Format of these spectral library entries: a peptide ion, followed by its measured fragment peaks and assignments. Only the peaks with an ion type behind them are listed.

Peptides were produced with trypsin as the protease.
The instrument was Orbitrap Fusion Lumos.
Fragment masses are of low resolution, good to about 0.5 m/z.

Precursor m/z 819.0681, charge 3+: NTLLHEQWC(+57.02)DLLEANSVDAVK
129.1		44 [y1-18]
147.1		61 [y1]
159.1		47 [imm W]
311.3		25 [b3-18]
317.2		29 [y3]
329.2		56 [b3]
432.2		37 [y4]
618.3		34 [y6]
649.3		52 [b10^2+]
706.2		42 [b11^2+]
708.5		26 [b6 or y13-18^2+]
732.4		42 [y7]
803.5		79 [y8]
804.5		29 [y8 13C]
810.3		34 [y14^2+]
836.4		64 [b7]
932.5		100 [y9]
933.5		26 [y9 13C]
1022.5		27 [b8]
1045.5		53 [y10]
1096.6		26 [b19-18^2+]
1297.6		31 [b10]
Estimated probability: 99%